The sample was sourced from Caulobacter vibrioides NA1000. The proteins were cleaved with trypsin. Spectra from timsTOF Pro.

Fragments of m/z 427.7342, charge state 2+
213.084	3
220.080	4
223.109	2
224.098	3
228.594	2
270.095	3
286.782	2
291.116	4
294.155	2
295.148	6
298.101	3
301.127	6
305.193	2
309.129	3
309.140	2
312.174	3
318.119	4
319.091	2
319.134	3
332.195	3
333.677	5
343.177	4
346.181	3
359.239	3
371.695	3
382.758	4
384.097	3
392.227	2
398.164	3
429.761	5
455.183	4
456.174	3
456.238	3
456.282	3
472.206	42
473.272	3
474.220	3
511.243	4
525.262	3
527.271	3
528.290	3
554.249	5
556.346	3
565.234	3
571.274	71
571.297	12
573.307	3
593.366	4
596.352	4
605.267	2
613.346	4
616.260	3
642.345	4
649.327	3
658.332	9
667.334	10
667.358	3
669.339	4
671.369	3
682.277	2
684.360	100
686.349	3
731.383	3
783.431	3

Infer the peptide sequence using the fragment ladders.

The neutral mass of the precursor (m/z 427.7342, 2+) is 853.454 Da.

Beginning at water plus a proton (19.018), read the y ions from the C-terminus:
y2 312.174: +293.156 = a gap that could be H + R
y3 472.206: +160.032 = C(+57.02)
y4 571.274: +99.068 = V
y5 684.360: +113.086 = L/I
y6 783.431: +99.071 = V
What remains between the final y ion and the whole peptide (MH+)? 71.03 = A

From these steps alone: AVLVC[Carbamidomethyl][293.156]. L is written for L/I.

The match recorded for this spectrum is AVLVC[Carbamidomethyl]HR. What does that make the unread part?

HR accounts for the 293.156 gap (calc. 293.160).
Total: 853.459 Da calculated, 853.454 Da from the precursor.

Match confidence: 0.99
Fragment annotation: y2+ 312.17, y3+ 472.21, y4+ 571.27, y5+ 684.36, y6+ 783.43, y2-NH3+ 295.15, y3-NH3+ 455.18, y4-NH3+ 554.25, y5-NH3+ 667.33